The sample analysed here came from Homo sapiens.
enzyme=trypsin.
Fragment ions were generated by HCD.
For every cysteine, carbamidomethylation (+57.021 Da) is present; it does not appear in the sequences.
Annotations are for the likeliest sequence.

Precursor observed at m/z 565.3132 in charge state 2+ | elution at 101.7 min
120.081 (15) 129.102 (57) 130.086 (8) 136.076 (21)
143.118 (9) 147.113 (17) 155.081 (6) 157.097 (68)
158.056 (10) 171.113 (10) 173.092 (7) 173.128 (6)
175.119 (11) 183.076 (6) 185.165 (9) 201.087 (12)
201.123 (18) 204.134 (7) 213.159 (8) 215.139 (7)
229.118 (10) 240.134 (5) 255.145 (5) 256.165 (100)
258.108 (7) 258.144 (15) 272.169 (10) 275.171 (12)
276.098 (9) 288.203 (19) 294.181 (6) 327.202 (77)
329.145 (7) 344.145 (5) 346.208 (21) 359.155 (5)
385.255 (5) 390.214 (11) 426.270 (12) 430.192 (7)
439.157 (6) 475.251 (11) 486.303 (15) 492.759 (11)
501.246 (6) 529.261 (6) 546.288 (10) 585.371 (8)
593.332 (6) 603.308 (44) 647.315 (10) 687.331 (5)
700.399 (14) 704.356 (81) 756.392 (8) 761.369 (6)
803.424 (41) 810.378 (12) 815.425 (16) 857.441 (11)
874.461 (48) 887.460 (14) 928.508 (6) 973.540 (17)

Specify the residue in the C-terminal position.
Lysine, K.

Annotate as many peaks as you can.
256.165 b2, 704.356 y7, 327.202 b3, 157.097 b1, 129.102 a1, 874.461 y9, 603.308 y6, 803.424 y8, 346.208 y3, 201.123 internal VT, 147.113 y1, 258.144 y2-NH3, 201.087 internal AE, 426.270 b4, 275.171 y2, 857.441 y9-NH3, 475.251 y4, 171.113 internal VA, 546.288 y5, 143.118 internal VA-CO, 130.086 y1-NH3, 173.092 internal AE-CO, 258.108 internal GAE, 329.145 internal EAQ, 529.261 y5-NH3, 183.076 internal AE-H2O, 173.128 internal VT-CO, 687.331 y7-NH3, 359.155 internal TGAE

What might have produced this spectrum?
[Carbamyl]-IVAVTGAEAQK
How sure: almost certain